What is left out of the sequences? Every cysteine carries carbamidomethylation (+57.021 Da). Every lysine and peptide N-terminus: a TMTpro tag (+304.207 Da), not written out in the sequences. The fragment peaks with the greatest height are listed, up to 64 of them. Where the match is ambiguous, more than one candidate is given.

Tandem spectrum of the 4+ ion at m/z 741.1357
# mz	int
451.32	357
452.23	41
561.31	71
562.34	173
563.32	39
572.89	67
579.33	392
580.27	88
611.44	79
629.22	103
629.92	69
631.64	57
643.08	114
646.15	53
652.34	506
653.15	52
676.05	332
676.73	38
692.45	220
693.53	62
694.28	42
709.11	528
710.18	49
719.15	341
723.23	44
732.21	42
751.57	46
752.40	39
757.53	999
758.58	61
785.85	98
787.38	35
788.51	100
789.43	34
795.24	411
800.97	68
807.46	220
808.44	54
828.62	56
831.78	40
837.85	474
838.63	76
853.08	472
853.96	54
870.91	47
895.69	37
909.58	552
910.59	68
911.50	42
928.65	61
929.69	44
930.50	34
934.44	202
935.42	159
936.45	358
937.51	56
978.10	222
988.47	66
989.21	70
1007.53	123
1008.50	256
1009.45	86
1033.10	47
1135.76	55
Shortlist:
1. TQSSGQDGRPQEELHAEDLQK (high, 99%)
Error: +1.8 ppm; Bonds covered: 10 of 20; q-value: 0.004; Neutral mass: 2960.514 Da; Order not shown by the fragments: T1-D7, G8-R9, P10-E12, E13-L14
Assigned peaks:
m/z 451.32: y1
m/z 452.23: y1 isotope
m/z 561.31: y2-H2O
m/z 562.34: y2-NH3
m/z 563.32: y2-NH3 isotope
m/z 579.33: y2
m/z 580.27: y2 isotope
m/z 652.34: y14+++ or b15+++
m/z 676.05: b16+++
m/z 692.45: y3
m/z 693.53: y3 isotope
m/z 719.15: b17+++
m/z 757.53: b18+++
m/z 788.51: b12++
m/z 795.24: b19+++
m/z 807.46: y4
m/z 808.44: y4 isotope
m/z 837.85: b20+++
m/z 853.08: b13++ or y20+++
m/z 870.91: y12++
m/z 909.58: b14++
m/z 936.45: y5
m/z 937.51: y5 isotope
m/z 978.10: b15++
m/z 1007.53: y6
m/z 1008.50: b7
m/z 1009.45: b7 isotope

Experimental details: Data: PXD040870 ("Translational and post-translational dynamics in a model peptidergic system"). Species sampled: Rattus norvegicus. Proteome and phosphoproteome of rat supraoptic nucleus (neuronal cell bodies) and neurointermediate lobe (axonal terminals) were compared between control rats and rats water-deprived for 48 hours. Samples were TMTpro 16-plex labelled, pooled and fractionated by high pH reversed-phase chromatography before LC-MS/MS. Tissue lysed, trypsin digested, TMTpro 16-plex labelled and pooled; high pH reversed-phase fractionation (20 fractions) or TiO2/FeNTA phosphopeptide enrichment; nano-LC Orbitrap Fusion Lumos, SPS-MS3. The sample: strain: Sprague Dawley; material: supraoptic nucleus (neuronal cell bodies); group: treatments mixed within TMT plex: control and 48 h water deprivation; fraction: 12. Digestion enzyme: trypsin. Instrument: Orbitrap Fusion Lumos, CID. Low-resolution MS/MS; allow 0.5 m/z on fragment masses.